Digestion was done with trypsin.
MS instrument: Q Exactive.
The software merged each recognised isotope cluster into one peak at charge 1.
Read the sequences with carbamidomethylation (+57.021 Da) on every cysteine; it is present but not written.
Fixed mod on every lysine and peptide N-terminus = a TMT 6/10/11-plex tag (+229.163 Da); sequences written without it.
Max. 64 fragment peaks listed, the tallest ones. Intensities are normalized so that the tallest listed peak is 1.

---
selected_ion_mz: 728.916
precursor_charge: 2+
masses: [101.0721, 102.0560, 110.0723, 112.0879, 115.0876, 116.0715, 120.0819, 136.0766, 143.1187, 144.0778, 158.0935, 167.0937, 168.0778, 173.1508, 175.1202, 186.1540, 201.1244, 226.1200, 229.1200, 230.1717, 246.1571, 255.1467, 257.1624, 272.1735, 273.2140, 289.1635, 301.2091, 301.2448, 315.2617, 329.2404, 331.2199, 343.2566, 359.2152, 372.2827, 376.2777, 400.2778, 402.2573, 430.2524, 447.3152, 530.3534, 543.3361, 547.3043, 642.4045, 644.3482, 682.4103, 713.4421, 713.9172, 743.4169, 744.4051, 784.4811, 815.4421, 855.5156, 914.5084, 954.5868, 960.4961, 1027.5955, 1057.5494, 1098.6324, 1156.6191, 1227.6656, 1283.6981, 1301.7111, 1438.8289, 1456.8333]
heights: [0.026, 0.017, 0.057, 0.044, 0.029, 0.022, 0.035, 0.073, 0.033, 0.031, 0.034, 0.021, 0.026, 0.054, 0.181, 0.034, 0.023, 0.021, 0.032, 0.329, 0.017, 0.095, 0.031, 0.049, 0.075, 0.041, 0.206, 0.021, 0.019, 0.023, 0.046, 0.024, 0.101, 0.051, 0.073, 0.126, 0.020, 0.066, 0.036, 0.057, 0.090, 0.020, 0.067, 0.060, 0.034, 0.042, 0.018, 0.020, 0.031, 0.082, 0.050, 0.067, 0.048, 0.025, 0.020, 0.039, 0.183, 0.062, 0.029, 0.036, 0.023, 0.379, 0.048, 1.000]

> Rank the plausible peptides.
EALVAAAVSGSPR (prob. 0.90)

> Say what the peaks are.
1456.8333 is p, 230.1717 is intact tag, 175.1202 is y1, 359.2152 is b1, 255.1467 is y2-NH3, 543.3361 is b3, 784.4811 is b6, 855.5156 is b7, 642.4045 is b4, 430.2524 is b2, 1098.6324 is b10, 815.4421 is y9, 272.1735 is y2, 914.5084 is y10, 331.2199 is a1, 112.0879 is imm R-NH3, 713.4421 is b5, 1027.5955 is y11, 158.0935 is y1-NH3, 744.4051 is y8, 954.5868 is b8, 402.2573 is a2, 102.0560 is imm E

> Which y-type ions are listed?
y1, y2, y8, y9, y10 and y11.

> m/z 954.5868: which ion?
m/z 954.5868: b8, the first 8 residues (EALVAAAV), charge 1+.